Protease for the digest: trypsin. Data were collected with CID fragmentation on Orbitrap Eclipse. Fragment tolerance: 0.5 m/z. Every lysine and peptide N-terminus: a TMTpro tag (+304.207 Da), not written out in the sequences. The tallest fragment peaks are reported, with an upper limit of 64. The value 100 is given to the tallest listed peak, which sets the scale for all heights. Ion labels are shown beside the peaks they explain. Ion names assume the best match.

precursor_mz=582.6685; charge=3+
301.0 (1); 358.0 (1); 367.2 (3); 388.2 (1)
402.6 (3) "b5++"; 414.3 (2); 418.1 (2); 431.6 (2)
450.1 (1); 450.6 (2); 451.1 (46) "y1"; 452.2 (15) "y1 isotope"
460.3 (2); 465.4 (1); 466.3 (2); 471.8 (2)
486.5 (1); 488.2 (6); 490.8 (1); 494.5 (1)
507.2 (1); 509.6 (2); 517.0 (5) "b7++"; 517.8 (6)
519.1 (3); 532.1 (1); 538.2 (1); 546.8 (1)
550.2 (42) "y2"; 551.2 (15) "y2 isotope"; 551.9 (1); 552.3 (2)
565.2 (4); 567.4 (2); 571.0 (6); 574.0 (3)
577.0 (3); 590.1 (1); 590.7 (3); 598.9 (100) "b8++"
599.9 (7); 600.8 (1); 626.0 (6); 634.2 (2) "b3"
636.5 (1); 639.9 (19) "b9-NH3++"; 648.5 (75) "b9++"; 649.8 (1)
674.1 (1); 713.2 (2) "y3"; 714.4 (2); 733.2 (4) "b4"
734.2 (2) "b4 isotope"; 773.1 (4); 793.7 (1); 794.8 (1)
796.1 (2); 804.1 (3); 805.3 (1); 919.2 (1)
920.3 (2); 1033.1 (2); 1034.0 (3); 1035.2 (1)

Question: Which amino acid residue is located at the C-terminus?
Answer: K (lysine).

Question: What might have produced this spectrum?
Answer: ISEVADNYVK
Confidence: very high

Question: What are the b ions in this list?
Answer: b3, b4, b5, b7, b8 and b9.

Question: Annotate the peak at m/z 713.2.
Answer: The ion observed at m/z 713.2 is y3. It represents the last 3 residues (YVK), charge 1+.

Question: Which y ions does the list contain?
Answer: y1, y2 and y3.